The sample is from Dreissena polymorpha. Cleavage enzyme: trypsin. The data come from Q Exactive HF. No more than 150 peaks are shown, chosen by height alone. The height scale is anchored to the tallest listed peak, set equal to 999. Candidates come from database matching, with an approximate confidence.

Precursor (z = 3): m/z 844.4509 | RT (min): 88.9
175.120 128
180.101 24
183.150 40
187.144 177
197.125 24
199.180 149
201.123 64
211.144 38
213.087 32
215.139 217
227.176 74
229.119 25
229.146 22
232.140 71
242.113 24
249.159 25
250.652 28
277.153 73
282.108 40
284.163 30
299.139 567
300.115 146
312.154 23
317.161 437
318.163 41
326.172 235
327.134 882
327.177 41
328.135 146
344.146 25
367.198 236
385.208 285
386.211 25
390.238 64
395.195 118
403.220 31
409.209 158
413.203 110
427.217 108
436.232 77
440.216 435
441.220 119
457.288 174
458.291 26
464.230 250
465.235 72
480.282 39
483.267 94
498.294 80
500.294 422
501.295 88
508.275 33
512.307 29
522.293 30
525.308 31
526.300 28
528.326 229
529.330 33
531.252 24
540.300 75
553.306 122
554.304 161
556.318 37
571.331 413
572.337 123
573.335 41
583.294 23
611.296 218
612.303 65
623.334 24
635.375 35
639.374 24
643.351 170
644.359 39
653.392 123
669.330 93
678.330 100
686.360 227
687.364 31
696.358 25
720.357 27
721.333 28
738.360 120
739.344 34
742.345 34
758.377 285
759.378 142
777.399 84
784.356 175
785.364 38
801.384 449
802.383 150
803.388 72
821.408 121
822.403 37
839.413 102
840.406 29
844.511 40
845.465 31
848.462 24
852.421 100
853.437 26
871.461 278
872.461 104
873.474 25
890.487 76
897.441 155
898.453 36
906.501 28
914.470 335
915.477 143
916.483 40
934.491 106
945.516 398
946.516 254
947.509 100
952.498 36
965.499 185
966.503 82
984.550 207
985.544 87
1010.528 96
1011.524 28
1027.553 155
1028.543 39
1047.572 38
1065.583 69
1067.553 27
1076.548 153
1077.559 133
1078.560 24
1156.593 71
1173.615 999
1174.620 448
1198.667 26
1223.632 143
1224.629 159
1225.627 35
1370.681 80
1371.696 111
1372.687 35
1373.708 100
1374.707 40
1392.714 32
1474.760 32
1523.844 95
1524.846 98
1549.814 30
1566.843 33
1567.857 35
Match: YYILPDSLPLDTLLIDDAPK(carb)GR 90%
Calculated monoisotopic mass: 2530.3319 Da | Precursor error: -0.4 ppm | Matched intensity: 42% | Bond coverage: 13 of 21 | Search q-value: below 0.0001 | From protein: Small nuclear ribonucleoprotein Sm D1 (DPMN_171208, A0A9D4DXN8) | Taxon: Dreissena polymorpha | Neutral mass: 2530.331 Da | Stretches of unproven order: P5-S7, P9-L13, P19-K20
Annotation:
mz,ion
175.120,y1
232.140,y2
500.294,y4
250.652,y4++
571.331,y5
686.360,y6
801.384,y7
914.470,y8
1027.553,y9
1566.843,y14
327.134,b2
440.216,b3
553.306,b4
852.421,b7
965.499,b8
483.267,y4-NH3
554.304,y5-NH3
669.330,y6-NH3
784.356,y7-NH3
897.441,y8-NH3
1010.528,y9-NH3
1549.814,y14-NH3
1373.708,b12-H2O
299.139,a2
525.308,a4
326.172,internal-LPD
344.146,internal-IDD
390.238,internal-YIL
413.203,internal-LPDS
427.217,internal-PLDT
540.300,internal-PLDTL
653.392,internal-PLDTLL
327.177,internal-LPD 13C
328.135,b2 13C
441.220,b3 13C
501.295,y4 13C
572.337,y5 13C
573.335,y5 13C2
687.364,y6 13C
785.364,y7-NH3 13C
802.383,y7 13C
803.388,y7 13C2
915.477,y8 13C
916.483,y8 13C2
966.503,b8 13C
1011.524,y9-NH3 13C
1374.707,b12-H2O 13C
1567.857,y14 13C